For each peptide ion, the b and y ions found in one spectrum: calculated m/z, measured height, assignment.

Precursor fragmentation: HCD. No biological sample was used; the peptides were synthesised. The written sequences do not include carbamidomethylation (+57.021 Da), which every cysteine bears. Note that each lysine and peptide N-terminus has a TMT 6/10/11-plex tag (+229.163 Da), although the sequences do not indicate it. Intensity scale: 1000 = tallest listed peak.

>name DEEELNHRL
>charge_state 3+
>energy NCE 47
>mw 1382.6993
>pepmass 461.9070
#m/e	abundance	Ion
132.102	10	y1
213.135	80	y3(2+)
270.156	20	y4(2+)
288.203	200	y2
345.197	1000	b1
425.262	220	y3
474.240	920	b2
539.305	310	y4
603.282	510	b3
652.389	50	y5
732.325	120	b4
781.432	10	y6

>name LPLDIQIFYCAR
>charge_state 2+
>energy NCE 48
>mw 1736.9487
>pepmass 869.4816
#m/e	abundance	Ion
175.119	640	y1
246.156	180	y2
343.254	1000	b1
406.187	140	y3
440.307	80	b2
553.391	70	b3
569.250	140	y4
668.418	970	b4
716.318	140	y5
781.502	210	b5
829.403	80	y6
909.561	180	b6
957.461	80	y7
1070.545	340	y8
1185.572	60	y9
1395.709	70	y11

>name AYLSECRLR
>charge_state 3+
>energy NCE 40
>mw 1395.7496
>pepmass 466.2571
#m/e	abundance	Ion
175.119	1000	y1
288.203	170	y2
301.207	540	b1
302.671	330	y4(2+)
367.192	20	y5(2+)
410.708	30	y6(2+)
444.304	20	y3
464.271	770	b2
467.250	60	y7(2+)
548.782	90	y8(2+)
555.284	40	b7(2+)
577.355	230	b3
604.335	30	y4
611.826	30	b8(2+)
664.387	110	b4
793.429	60	b5
820.409	30	y6
933.493	20	y7

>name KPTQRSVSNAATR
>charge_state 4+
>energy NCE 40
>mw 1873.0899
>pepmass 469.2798
#m/e	abundance	Ion
175.119	900	y1
276.167	160	y2
294.218	630	b1(2+)
347.204	280	y3
357.234	260	b5(3+)
386.245	100	b6(3+)
393.268	320	b3(2+)
418.241	530	y4
448.278	200	b8(3+)
457.297	320	b4(2+)
486.293	550	b9(3+)
509.972	360	b10(3+)
532.284	280	y5
533.651	200	b11(3+)
545.292	50	y10(2+)
567.333	240	b12(3+)
587.428	120	b1
595.815	100	y11(2+)
619.316	650	y6
644.342	1000	y12(2+)
671.914	130	b8(2+)
718.384	260	y7
728.935	300	b9(2+)
764.454	230	b10(2+)
805.416	300	y8

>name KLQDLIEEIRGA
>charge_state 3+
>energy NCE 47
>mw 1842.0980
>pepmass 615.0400
#m/e	abundance	Ion
147.076	30	y2
294.218	120	b1(2+)
303.178	60	y3
350.760	70	b2(2+)
414.789	100	b3(2+)
416.262	310	y4
472.302	1000	b4(2+)
528.845	230	b5(2+)
545.304	90	y5
585.387	120	b6(2+)
587.428	40	b1
649.908	70	b7(2+)
674.347	70	y6
714.429	40	b8(2+)
900.515	160	y8
943.598	60	b4
1015.542	20	y9
1056.682	20	b5
1143.600	20	y10
1256.684	30	y11

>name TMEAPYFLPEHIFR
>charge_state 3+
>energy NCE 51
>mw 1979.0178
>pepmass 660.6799
#m/e	abundance	Ion
175.119	190	y1
286.669	30	y4(2+)
322.187	100	y2
331.218	290	b1
435.271	100	y3
462.258	310	b2
572.330	130	y4
591.301	1000	b3
662.338	630	b4
701.373	40	y5
759.391	80	b5
798.426	100	y6
911.510	10	y7
922.454	40	b6

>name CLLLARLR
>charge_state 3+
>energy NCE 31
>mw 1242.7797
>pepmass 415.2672
#m/e	abundance	Ion
175.119	1000	y1
222.656	20	y3(2+)
258.174	50	y4(2+)
288.203	140	y2
314.716	50	y5(2+)
371.258	30	y6(2+)
390.201	590	b1
427.800	160	y7(2+)
444.304	50	y3
478.799	310	b6(2+)
503.285	800	b2
515.341	110	y4
535.341	100	b7(2+)
616.369	570	b3
628.425	110	y5
729.453	110	b4
741.509	30	y6
800.490	30	b5
854.593	40	y7

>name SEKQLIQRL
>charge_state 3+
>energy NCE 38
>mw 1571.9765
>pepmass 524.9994
#m/e	abundance	Ion
317.202	77	b1
402.255	231	b3(2+)
446.245	77	b2
466.284	769	b4(2+)
522.826	1000	b5(2+)
529.346	77	y4
564.377	154	y7(2+)
579.368	461	b6(2+)
643.398	231	b7(2+)

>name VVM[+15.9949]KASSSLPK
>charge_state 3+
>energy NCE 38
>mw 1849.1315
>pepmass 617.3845
#m/e	abundance	Ion
237.168	30	y2(2+)
329.239	370	b1
376.276	230	y1
428.307	170	b2
466.804	40	b4(2+)
473.328	1000	y2
502.322	50	b5(2+)
545.838	40	b6(2+)
575.342	20	b3
586.413	130	y3
589.354	70	b7(2+)
632.870	140	b8(2+)
638.405	120	y8(2+)
673.445	110	y4
689.412	90	b9(2+)
711.923	40	y9(2+)
737.939	20	b10(2+)
760.477	100	y5
761.457	120	y10(2+)
847.509	420	y6
918.546	80	y7
1377.818	20	b9
1474.870	20	b10

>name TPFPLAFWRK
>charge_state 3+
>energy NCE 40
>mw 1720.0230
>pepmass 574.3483
#m/e	abundance	Ion
266.692	20	y2(2+)
331.218	720	b1
359.732	50	y3(2+)
376.276	560	y1
428.271	40	b2
433.266	30	y4(2+)
468.784	50	y5(2+)
525.327	20	y6(2+)
573.853	660	y7(2+)
575.339	1000	b3
647.387	230	y8(2+)
672.392	20	b4
673.385	70	b9(2+)
695.914	910	y9(2+)
718.456	40	y3
785.476	180	b5
856.513	190	b6
865.525	80	y4
936.562	110	y5
1003.581	70	b7
1049.646	80	y6
1146.698	560	y7
1189.661	20	b8
1293.767	100	y8
1390.820	90	y9

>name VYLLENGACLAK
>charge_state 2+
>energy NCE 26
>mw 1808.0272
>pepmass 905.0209
#m/e	abundance	Ion
329.239	1000	b1
376.276	810	y1
447.313	430	y2
492.302	600	b2
560.397	180	y3
605.386	880	b3
659.374	50	y10(2+)
718.470	790	b4
720.428	330	y4
740.905	90	y11(2+)
791.465	190	y5
847.513	650	b5
848.486	630	y6
961.556	400	b6
962.529	910	y7
1018.577	150	b7
1089.614	290	b8
1091.572	770	y8
1204.656	670	y9
1249.645	180	b9
1317.740	420	y10
1362.729	200	b10
1433.766	420	b11
1480.803	790	y11

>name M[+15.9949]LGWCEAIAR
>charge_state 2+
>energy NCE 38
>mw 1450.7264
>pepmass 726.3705
#m/e	abundance	Ion
175.119	1000	y1
246.156	160	y2
359.240	80	y3
377.206	220	b1
430.277	580	y4
490.290	40	b2
547.311	80	b3
559.320	210	y5
719.350	260	y6
733.390	120	b4
893.421	50	b5
905.430	120	y7
962.451	390	y8
1022.464	50	b6
1075.535	300	y9
1093.501	60	b7